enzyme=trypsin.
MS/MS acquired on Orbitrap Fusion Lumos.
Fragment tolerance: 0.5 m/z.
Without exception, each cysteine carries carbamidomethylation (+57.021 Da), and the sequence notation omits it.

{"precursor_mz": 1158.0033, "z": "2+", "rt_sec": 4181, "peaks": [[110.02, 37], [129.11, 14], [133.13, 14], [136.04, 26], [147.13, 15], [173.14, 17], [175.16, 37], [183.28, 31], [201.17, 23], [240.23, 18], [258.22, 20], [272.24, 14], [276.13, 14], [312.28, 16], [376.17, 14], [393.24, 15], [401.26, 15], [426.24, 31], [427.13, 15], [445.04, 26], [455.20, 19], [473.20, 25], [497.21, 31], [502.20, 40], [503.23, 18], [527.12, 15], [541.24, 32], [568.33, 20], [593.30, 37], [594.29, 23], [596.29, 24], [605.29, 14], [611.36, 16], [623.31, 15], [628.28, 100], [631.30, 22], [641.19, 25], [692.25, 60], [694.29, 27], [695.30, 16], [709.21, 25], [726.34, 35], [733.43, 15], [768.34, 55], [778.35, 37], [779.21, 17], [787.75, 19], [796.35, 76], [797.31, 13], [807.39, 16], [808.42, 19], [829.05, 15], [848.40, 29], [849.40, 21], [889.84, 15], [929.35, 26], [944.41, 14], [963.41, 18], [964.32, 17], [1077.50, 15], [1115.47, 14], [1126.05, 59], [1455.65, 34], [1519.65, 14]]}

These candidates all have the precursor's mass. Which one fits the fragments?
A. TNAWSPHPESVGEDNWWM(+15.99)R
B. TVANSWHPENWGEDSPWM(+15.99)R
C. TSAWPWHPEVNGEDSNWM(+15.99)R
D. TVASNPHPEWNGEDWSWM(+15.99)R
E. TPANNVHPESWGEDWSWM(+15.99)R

B; TVANSWHPENWGEDSPWM(+15.99)R.

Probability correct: 99%
Peak annotations: 796.35 is b7, 692.25 is y5, 768.34 is a7, 175.16 is y1, 110.02 is imm H, 778.35 is b7-H2O, 183.28 is b2-H2O, 641.19 is b6-H2O, 473.20 is b5, 201.17 is b2, 631.30 is a6, 455.20 is b5-H2O, 173.14 is a2, 807.39 is y6, 829.05 is y13²⁺, 1519.65 is y12, 605.29 is y4, 272.24 is b3, 797.31 is b7 M+1